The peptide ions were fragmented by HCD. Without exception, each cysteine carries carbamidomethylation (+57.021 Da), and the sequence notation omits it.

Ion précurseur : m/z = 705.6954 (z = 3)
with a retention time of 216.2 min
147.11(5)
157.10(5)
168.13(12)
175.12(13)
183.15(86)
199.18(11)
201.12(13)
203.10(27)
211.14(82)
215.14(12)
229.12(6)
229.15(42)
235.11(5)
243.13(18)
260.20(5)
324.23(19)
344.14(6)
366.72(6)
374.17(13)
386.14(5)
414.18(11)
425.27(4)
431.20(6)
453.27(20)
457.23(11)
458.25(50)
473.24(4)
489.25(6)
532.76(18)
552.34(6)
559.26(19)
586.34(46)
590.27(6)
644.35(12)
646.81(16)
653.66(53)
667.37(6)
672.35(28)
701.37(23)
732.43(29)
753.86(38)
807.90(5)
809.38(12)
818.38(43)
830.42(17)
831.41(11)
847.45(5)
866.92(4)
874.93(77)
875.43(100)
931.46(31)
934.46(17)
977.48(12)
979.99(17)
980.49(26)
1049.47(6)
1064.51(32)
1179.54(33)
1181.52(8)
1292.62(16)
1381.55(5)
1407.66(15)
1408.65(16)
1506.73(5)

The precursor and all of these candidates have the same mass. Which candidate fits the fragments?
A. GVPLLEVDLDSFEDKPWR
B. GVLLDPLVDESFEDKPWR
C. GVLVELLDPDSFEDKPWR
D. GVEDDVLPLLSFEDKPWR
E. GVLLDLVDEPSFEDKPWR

Which one? A, GVPLLEVDLDSFEDKPWR. Counting the matched b and y ions gives 21 for A, 13 for B, 13 for C, 11 for D and 12 for E.

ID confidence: 99%
Marked peaks: b2 157.10; y1 175.12; internal-PL-CO 183.15; internal-EV-CO 201.12; internal-PL 211.14; internal-LE-CO 215.14; internal-EV 229.12; internal-SF 235.11; internal-LE 243.13; internal-PLL 324.23; internal-EVD 344.14; internal-PLLE 453.27; internal-LEVD 457.23; y3 458.25; y7^2 489.25; y8^2 532.76; internal-PLLEV 552.34; y4 586.34; y9^2 590.27; y10^2 646.81; y16^3 653.66; internal-PLLEVD 667.37; y5 701.37; y12^2 753.86; y13-H2O^2 809.38; y13^2 818.38; y6 830.42; y14^2 874.93; y14^2 iso1 875.43; y15^2 931.46; y7 977.48; y16^2 979.99; y16^2 iso1 980.49; y8 1064.51; y9 1179.54; y10 1292.62; y11 1407.66; y11 iso1 1408.65; y12 1506.73